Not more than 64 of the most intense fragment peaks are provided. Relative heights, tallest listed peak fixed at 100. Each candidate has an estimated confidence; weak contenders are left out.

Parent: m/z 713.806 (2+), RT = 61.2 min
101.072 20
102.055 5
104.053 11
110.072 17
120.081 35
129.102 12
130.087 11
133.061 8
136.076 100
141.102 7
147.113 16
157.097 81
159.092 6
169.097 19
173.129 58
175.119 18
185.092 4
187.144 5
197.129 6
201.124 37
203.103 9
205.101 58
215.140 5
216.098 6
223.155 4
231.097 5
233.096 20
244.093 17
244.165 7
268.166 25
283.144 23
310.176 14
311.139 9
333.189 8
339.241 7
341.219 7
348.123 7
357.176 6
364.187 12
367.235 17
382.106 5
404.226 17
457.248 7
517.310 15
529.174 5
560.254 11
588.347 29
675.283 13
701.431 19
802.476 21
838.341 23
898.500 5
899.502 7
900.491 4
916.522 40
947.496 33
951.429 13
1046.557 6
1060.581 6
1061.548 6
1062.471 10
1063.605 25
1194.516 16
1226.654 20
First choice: TMDQLYDCFYK
Conf.: 99%
Other candidates: none in contention
Molecular formula: C64H91N13O20S2
Theoretical neutral mass: 1425.5945 Da
Bond coverage: 9 of 10
Observed mass: 1425.597 Da
Stretches of unproven order: T1-M2
Identified fragments:
- imm(Q), 101.072
- imm(M), 104.053
- imm(F), 120.081
- y1-H2O, 129.102
- y1-NH3, 130.087
- imm(Y), 136.076
- y1, 147.113
- a2, 205.101
- b2, 233.096
- y2, 310.176
- b3, 348.123
- int DQL, 357.176
- int YDC, 382.106
- y3, 457.248
- int YDCF, 529.174
- y4, 560.254
- y5, 675.283
- y6, 838.341
- y7, 951.429
- y9, 1194.516

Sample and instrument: Peptides were generated by digestion with trypsin. Fragmentation technique: HCD.